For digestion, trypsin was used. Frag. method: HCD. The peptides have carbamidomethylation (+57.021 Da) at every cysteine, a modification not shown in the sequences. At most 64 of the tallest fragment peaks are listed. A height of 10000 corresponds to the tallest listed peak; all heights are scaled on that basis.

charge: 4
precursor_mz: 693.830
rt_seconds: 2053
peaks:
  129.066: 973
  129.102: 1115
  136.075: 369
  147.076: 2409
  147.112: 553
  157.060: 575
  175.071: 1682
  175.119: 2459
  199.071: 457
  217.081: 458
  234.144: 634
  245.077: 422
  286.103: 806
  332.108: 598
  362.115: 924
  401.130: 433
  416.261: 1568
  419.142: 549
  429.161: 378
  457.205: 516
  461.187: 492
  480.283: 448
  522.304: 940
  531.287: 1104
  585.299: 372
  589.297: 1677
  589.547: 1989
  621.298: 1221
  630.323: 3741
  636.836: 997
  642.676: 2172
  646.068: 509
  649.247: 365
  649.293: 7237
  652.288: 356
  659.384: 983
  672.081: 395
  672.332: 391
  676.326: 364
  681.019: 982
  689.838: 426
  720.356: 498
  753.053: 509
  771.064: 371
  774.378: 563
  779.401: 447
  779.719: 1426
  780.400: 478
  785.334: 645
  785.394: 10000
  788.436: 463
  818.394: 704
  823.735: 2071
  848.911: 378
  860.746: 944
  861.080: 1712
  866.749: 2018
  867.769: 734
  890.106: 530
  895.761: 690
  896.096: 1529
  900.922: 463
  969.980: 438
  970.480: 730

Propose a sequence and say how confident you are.
1) SSEDPTDDSRLPRAEAEQEKDQLR | very high, 99%

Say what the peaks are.
a2 at 147.076, b2-H2O at 157.060, b2 at 175.071, y1 at 175.119, internal-SE-H2O at 199.071, internal-SE at 217.081, internal-ED at 245.077, b3-H2O at 286.103, internal-SED at 332.108, b4-H2O at 401.130, y3 at 416.261, b4 at 419.142, internal-SEDP at 429.161, y4 at 531.287, y16^3 at 642.676, y5 at 659.384, y17^3 at 681.019, y13^2 at 785.394, y21^3 at 823.735, y23^3 at 895.761, y23^3+i at 896.096

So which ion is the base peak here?
The m/z 785.394 peak is y13^2, meaning the last 13 residues (PRAEAEQEKDQLR), charge 2+.

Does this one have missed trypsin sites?
No cut occurred after R10, R13 and K20, so the count is 3.